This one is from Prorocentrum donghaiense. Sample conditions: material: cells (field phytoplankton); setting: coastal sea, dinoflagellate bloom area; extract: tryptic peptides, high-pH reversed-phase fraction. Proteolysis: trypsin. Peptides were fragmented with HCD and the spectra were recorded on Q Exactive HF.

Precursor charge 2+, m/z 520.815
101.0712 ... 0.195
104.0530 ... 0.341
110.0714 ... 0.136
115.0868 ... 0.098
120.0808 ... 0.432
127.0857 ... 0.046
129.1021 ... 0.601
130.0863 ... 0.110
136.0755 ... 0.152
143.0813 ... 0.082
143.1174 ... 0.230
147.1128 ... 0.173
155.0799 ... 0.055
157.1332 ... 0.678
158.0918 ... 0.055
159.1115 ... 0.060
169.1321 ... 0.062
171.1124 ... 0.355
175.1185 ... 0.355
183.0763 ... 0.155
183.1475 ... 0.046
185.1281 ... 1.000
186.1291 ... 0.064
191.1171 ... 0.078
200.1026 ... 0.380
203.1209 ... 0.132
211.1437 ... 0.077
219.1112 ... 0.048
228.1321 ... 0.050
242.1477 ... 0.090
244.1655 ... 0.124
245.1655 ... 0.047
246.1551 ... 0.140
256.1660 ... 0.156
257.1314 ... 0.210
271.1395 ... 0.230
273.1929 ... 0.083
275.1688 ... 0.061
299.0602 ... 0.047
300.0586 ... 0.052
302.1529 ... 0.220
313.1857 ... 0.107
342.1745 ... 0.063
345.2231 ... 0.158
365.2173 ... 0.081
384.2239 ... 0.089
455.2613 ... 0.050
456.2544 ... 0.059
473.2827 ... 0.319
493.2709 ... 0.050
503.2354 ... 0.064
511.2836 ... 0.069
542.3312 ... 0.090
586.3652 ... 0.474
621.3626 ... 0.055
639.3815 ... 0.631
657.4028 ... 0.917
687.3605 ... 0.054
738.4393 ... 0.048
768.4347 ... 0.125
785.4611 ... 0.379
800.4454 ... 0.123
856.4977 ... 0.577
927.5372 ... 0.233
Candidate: LAAQALQVAR - almost certain
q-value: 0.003
Residues the ladder does not order: none
Peak annotations: y1 at 175.1185 | y2 at 246.1551 | y3 at 345.2231 | y4 at 473.2827 | y5 at 586.3652 | y6 at 657.4028 | y7 at 785.4611 | y8 at 856.4977 | y9 at 927.5372 | b2 at 185.1281 | b3 at 256.1660 | b4 at 384.2239 | b5 at 455.2613 | y1-17 at 158.0918 | y4-17 at 456.2544 | y7-17 at 768.4347 | a2 at 157.1332 | int. AA-28 at 115.0868 | int. AA at 143.0813 | int. VA-28 at 143.1174 | int. VA at 171.1124 | int. AQ at 200.1026 | int. QV at 228.1321 | int. LQ at 242.1477 | int. AAQ at 271.1395 | int. QAL at 313.1857 | int. AAQA at 342.1745 | imm Q at 101.0712 | b2 isotope at 186.1291